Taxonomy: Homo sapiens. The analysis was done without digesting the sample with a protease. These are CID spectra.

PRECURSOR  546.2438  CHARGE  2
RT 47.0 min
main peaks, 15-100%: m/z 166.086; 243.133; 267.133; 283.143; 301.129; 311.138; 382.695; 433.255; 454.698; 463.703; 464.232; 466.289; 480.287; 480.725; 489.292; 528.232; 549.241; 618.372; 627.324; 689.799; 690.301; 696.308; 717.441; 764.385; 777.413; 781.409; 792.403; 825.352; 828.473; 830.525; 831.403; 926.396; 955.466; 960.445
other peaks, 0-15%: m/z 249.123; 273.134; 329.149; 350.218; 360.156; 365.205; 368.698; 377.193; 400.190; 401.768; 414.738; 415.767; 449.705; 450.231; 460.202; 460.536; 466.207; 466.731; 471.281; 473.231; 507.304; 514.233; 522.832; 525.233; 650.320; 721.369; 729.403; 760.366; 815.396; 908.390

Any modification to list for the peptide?
No, there is none to report.

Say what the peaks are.
166.086,y1 +F
267.133,y2 +T
377.193,b3 +GYR
549.241,b5 +GD
696.308,b6 +F
825.352,b7 +E
926.396,b8 +T
463.703,b8 2+
249.123,y2-H2O
525.233,y4-H2O
908.390,b8-H2O
454.698,b8-H2O 2+

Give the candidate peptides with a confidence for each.
GYRGDFETF
Probability: 0.99
Other candidates: none close
Likely co-fragmented peptide: HYAALAHYF [z=2] - b2 301.129, y2 329.149, y3 466.207, b6 627.324, y6 721.369, b7 764.385, y7 792.403, y8 955.466